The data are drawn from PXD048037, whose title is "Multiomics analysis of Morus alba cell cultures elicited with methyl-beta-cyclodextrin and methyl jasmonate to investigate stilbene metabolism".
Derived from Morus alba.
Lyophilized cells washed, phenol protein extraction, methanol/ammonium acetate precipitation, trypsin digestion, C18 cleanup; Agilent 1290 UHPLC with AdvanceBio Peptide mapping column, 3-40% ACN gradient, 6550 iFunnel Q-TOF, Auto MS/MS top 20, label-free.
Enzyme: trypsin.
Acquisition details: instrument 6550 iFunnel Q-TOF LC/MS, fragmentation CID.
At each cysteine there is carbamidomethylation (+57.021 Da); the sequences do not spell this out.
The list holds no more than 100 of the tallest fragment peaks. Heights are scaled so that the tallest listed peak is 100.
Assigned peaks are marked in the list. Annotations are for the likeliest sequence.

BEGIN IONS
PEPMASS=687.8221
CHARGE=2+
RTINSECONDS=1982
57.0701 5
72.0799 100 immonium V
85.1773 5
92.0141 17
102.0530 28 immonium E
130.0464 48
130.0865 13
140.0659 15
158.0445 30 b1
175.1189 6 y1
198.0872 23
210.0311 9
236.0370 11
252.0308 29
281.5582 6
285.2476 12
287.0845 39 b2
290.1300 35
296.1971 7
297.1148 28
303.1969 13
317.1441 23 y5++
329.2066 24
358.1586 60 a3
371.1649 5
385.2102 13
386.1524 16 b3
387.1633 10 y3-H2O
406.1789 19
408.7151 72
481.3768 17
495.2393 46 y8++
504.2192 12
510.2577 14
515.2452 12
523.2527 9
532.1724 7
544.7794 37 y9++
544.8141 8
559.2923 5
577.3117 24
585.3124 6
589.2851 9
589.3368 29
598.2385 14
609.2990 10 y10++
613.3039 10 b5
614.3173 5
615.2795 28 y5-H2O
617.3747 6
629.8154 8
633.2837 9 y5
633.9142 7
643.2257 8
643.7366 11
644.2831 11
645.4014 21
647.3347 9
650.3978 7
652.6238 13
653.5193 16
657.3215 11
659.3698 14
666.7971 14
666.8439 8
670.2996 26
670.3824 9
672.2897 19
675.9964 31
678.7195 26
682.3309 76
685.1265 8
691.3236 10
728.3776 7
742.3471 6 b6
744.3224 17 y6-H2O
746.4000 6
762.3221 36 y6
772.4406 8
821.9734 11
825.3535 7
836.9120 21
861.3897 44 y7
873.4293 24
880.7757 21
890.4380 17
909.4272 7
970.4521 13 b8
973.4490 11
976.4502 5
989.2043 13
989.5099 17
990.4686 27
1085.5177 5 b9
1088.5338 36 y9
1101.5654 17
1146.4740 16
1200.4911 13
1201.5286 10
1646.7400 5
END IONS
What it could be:
- [Formyl]-EEVKVEVEDDR (prob. 90%)
Molecular formula: C56H91N15O25 | Theoretical neutral mass: 1373.6311 Da | Matched intensity: 33% | Cleavages seen: 9 of 10 | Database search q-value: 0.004 | Observed mass: 1373.630 Da | Residues the ladder does not order: V7-E8